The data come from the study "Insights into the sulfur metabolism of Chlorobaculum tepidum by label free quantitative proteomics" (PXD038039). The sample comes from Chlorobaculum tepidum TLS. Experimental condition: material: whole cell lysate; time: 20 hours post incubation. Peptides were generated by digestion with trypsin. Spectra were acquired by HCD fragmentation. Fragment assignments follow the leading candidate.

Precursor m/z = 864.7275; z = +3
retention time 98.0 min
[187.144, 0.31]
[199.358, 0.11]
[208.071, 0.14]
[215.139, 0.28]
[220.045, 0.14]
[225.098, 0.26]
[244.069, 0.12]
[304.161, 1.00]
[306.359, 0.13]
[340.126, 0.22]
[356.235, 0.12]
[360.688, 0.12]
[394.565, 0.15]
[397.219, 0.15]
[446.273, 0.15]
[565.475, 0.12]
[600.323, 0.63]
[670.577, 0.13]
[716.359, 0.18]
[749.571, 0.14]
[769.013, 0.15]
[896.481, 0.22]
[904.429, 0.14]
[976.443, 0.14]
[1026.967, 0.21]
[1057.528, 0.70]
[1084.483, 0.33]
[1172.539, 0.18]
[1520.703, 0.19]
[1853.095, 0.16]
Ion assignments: 304.16 (y2), 716.36 (y6), 600.32 (y10²⁺), 976.44 (y16²⁺), 1026.97 (y17²⁺), 1084.48 (y18²⁺), 769.01 (y19³⁺), 340.13 (internal-SHD)
Candidate: TVSHDTESEEYDLRDVPSLDER, probability 90%
Formula: C107H166N30O45 | Calculated mass: 2591.1623 Da | Mass error: -0.6 ppm | Bond coverage: 7 of 21 | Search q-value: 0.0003 | Measured neutral mass: 2591.161 Da | Order taken from the database: T1-S3, E7-D12, L13-V16, P17-D20, E21-R22